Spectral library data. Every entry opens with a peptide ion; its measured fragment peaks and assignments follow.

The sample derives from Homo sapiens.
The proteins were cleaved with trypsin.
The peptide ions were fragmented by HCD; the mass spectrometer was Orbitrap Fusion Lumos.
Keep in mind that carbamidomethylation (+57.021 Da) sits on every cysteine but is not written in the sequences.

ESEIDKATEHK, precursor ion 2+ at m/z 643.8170
[110.072,999] <H immonium>
[129.103,551] <y1-H2O>
[130.087,109] <y1-NH3>
[147.114,170] <y1>
[156.077,48]
[171.077,51]
[175.120,180]
[181.061,42]
[189.088,87] <a2>
[198.125,59]
[199.072,143] <b2-H2O>
[217.083,105] <b2>
[225.099,46]
[232.141,64]
[244.130,47] <internal-DK>
[248.151,123]
[266.162,321]
[284.172,173] <y2>
[310.103,49]
[328.115,158] <b3-H2O>
[346.126,144] <b3>
[413.207,47]
[462.244,52]
[470.754,59]
[514.266,72] <y4>
[526.775,48] <y9-H2O^2>
[535.781,47] <y9^2>
[567.291,70] <y5-H2O>
[570.767,59] <b10^2>
[575.313,121]
[579.292,92] <y10^2>
[579.784,62]
[583.800,52]
[585.302,149] <y5>
[589.370,103]
[620.826,57]
[625.809,124]
[634.816,315] <precursor-H2O^2>
[635.301,679] <precursor-NH3^2>
[682.314,52]
[713.398,129] <y6>
[715.386,55]
[716.406,99]
[805.447,77]
[810.407,59] <y7-H2O>
[828.423,266] <y7>
[844.450,148]
[845.435,62]
[923.483,51]
[934.496,83]
[941.508,133] <y8>
[955.465,54]
[959.450,41]
[972.489,239]
[985.454,44] <b9-H2O>
[1003.500,114]
[1004.486,41]
[1021.520,812]
[1030.499,40]
[1043.530,220]
[1070.548,61] <y9>
[1122.519,40] <b10-H2O>
[1140.514,64] <b10>
[1149.619,167]
Probability correct: 99%

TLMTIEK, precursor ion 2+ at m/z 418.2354
[110.072,42]
[120.081,270]
[127.087,31]
[129.103,753] <y1-H2O>
[130.087,135] <y1-NH3>
[136.076,72]
[143.118,132]
[147.113,319] <y1>
[157.097,139]
[159.113,33]
[166.051,37]
[169.134,55]
[175.120,93]
[183.078,55]
[183.150,32]
[185.166,66]
[187.145,999] <a2>
[196.145,160]
[197.129,76] <b2-H2O>
[200.104,50]
[201.124,30]
[207.114,59]
[209.093,55]
[215.086,63]
[215.140,165] <b2>
[217.138,32]
[224.140,158]
[226.120,274]
[233.097,76]
[233.166,36]
[240.135,69]
[243.135,51]
[244.128,157]
[258.146,159] <y2-H2O>
[261.157,384]
[262.160,430]
[271.141,37]
[272.147,53]
[276.157,201] <y2>
[328.171,117] <b3-H2O>
[337.225,42]
[346.182,52] <b3>
[361.229,34]
[375.227,50]
[382.216,32]
[383.213,74]
[389.241,98] <y3>
[400.225,40]
[401.224,61]
[445.206,75]
[475.225,30] <internal-MTIE>
[490.291,117] <y4>
[493.314,57]
[499.290,29]
[601.298,71]
[603.316,55] <y5-H2O>
[621.329,290] <y5>
[625.288,56]
[635.386,56]
[688.325,70]
[704.396,38]
[723.357,41]
[734.409,38] <y6>
[735.392,33]
Probability correct: 99%

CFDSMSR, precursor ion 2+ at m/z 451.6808
[110.072,336]
[116.017,70]
[116.071,94]
[120.081,348] <F immonium>
[129.066,75]
[129.103,976]
[130.087,263]
[132.082,64]
[133.044,425] <a1>
[136.076,999]
[147.113,350]
[157.097,86]
[158.093,148] <y1-NH3>
[159.093,100]
[161.039,71]
[169.134,104]
[170.061,81]
[171.114,162]
[171.150,595]
[175.120,543] <y1>
[185.092,87]
[186.124,75]
[189.105,72]
[195.077,64]
[196.146,79]
[197.129,156]
[199.109,82]
[199.145,135]
[214.156,130]
[215.140,99]
[226.120,63]
[235.088,112]
[240.136,87]
[245.125,105] <y2-NH3>
[249.161,173]
[258.145,82]
[262.103,60]
[262.153,107] <y2>
[263.085,302]
[276.158,65]
[280.113,675] <a2>
[317.195,98]
[377.209,82]
[386.192,60]
[393.193,73] <y3>
[416.266,98]
[446.238,107]
[455.190,171]
[463.230,80]
[480.226,499] <y4>
[492.232,104]
[517.315,114]
[528.779,61]
[529.277,123]
[530.254,127]
[552.245,90]
[558.328,142]
[568.276,140]
[577.248,61] <y5-H2O>
[592.274,129]
[595.253,778] <y5>
[646.354,210]
[700.381,74]
[742.328,278] <y6>
Probability correct: 99%

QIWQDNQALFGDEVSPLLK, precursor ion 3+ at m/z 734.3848
[110.073,103]
[120.081,999] <F immonium>
[129.103,119] <y1-H2O>
[130.086,81] <y1-NH3>
[133.044,54]
[136.077,257]
[143.119,56]
[147.113,128] <y1>
[155.081,59]
[157.135,63]
[159.093,92] <W immonium>
[169.099,74]
[170.821,70]
[175.119,132]
[183.150,135] <internal-PL-CO>
[185.093,110] <internal-SP>
[186.089,61]
[197.129,74]
[201.125,82] <internal-EV-CO>
[211.144,149] <internal-PL>
[214.157,114] <a2>
[216.099,94]
[227.473,89]
[229.120,62] <internal-EV>
[240.135,59]
[242.151,96] <b2>
[254.152,60]
[260.197,100] <y2>
[276.102,174]
[284.169,58]
[298.178,85] <internal-SPL>
[315.149,67]
[357.115,84]
[373.111,59]
[383.198,87]
[393.185,112]
[401.698,81]
[411.206,62] <b3-NH3>
[428.234,62] <b3>
[448.208,53]
[457.215,122]
[470.335,333] <y4>
[518.285,84]
[532.249,59]
[539.336,208]
[556.287,79] <b4>
[557.369,129] <y5>
[656.438,85] <y6>
[677.423,56]
[709.437,63]
[785.495,80]
[840.469,57]
[896.396,69] <b7-NH3>
[900.504,74] <y8>
[913.430,64] <b7>
[957.534,310] <y9>
[967.436,80] <b8-NH3>
[984.447,96] <b8>
[1045.517,76]
[1094.630,57]
[1104.600,230] <y10>
[1168.644,80]
[1169.610,58]
[2161.217,92]
Probability correct: 99%

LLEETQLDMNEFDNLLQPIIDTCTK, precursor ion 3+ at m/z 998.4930
[120.081,224] <F immonium>
[129.103,32] <y1-H2O>
[147.113,27] <y1>
[183.150,97] <internal-PI-CO>
[199.181,163] <a2>
[200.141,35]
[211.145,77] <internal-PI>
[227.176,141] <b2>
[230.078,37] <internal-DN>
[230.115,39] <internal-TQ>
[242.151,71] <internal-QL>
[244.094,34] <internal-NE>
[248.161,50] <y2>
[259.093,30] <internal-EE>
[324.231,36] <internal-PII>
[342.131,28]
[343.162,36] <internal-DNL>
[356.219,63] <b3>
[372.181,30] <internal-LEE>
[377.149,53] <internal-FDN>
[408.193,96] <y3>
[439.261,67] <internal-PIID>
[474.250,116] <y8^2>
[485.265,58] <b4>
[488.190,29]
[490.161,29] <internal-DMNE>
[509.240,205] <y4>
[529.273,77] <y9-H2O^2>
[567.312,28]
[568.302,37] <b5-H2O>
[586.310,39] <b5>
[601.282,44]
[620.226,30]
[624.267,260] <y5>
[696.359,52] <b6-H2O>
[700.332,33] <internal-PIIDTC>
[714.375,107] <b6>
[716.308,35]
[733.322,30]
[737.356,226] <y6>
[752.261,32]
[827.454,100] <b7>
[829.402,30]
[850.438,86] <y7>
[903.431,36]
[929.481,54] <y8-H2O>
[942.480,90] <b8>
[947.490,999] <y8>
[962.362,28]
[979.383,89]
[1057.533,91] <y9-H2O>
[1058.522,290] <y9-NH3>
[1073.524,54] <b9>
[1074.513,35]
[1075.547,143] <y9>
[1092.473,51]
[1093.463,26]
[1187.573,38] <b10>
[1188.638,178] <y10>
[1203.515,37]
[1301.723,28] <y11>
[1316.610,97] <b11>
[1317.596,36]
[1321.589,36]
Probability correct: 99%